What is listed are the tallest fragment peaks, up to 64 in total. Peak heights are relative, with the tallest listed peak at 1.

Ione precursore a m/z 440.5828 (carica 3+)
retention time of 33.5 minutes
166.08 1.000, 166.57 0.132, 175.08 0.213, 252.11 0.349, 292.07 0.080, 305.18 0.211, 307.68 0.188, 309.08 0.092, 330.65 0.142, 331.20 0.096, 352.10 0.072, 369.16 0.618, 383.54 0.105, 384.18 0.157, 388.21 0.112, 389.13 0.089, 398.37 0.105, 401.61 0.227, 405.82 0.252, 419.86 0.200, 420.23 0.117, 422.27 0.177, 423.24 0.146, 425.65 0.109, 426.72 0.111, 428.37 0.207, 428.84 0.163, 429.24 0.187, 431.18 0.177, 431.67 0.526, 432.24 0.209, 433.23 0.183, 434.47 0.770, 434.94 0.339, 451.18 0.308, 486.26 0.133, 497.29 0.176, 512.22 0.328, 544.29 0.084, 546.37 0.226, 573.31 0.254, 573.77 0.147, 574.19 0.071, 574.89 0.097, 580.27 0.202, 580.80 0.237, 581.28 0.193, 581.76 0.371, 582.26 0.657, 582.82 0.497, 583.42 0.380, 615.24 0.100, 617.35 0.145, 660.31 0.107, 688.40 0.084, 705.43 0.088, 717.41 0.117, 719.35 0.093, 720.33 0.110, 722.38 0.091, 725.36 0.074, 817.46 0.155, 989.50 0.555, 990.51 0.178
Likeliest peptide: [+304.2071]-QLAAEGDRR
Confidence: firm
Mods: a TMTpro tag on the N-terminus
Elemental formula: C48[13C]7H95N17[15N]2O18
Monoisotopic mass: 1318.7278 Da
Intensity explained: 31%
Bonds covered: 6 of 8
Species: Streptomyces formicae
Neutral mass: 1318.727 Da
Labelled peaks:
166.08: y2^2
175.08: y1
252.11: y4^2
331.20: y2
352.10: y6^2
428.84: b6-H2O^2
434.47: parent-H2O^3
486.26: b7-H2O^2 or y4-NH3
546.37: b2
573.31: b8^2
617.35: b3
688.40: b4
817.46: b5
989.50: b7
990.51: b7 isotope

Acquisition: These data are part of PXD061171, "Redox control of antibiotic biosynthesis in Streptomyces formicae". In terms of species, the sample is from Streptomyces formicae. The sample: material: whole-cell biomass; medium: SFM agar; time: 5 days growth. Proteolytic enzyme: trypsin. Note that the data were acquired on Orbitrap Eclipse with CID fragmentation. Expect fragment mass errors of up to 0.5 m/z.